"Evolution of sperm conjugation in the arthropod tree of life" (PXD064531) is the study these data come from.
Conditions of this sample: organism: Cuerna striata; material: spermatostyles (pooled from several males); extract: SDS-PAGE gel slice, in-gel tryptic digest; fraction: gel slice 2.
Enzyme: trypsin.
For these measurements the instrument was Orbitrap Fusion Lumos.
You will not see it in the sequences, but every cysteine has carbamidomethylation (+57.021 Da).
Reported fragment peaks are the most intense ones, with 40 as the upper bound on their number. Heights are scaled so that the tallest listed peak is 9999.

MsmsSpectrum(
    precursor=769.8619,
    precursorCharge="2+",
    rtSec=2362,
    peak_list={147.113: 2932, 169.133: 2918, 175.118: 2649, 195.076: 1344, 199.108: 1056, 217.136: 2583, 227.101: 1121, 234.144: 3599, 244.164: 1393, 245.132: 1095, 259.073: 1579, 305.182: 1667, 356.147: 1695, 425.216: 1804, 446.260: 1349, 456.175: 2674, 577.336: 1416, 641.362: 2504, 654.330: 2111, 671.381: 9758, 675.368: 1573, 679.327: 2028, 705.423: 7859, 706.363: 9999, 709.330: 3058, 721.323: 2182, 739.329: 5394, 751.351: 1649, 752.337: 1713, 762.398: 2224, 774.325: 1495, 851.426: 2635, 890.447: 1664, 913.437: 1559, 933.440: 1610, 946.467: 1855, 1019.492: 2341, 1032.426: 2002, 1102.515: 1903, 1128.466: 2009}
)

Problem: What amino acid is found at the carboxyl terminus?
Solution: It is lysine (K).

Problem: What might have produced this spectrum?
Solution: LMQM[+15.9949]EQSTQAEVK - 0.99

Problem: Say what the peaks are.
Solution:
* 147.113 = y1+
* 217.136 = a2+
* 245.132 = b2+
* 446.260 = y4+
* 675.368 = y6+
* 762.398 = y7+
* 1019.492 = y9+

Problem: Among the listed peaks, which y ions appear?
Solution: y1, y4, y6, y7 and y9.

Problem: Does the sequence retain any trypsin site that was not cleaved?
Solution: No missed cleavages.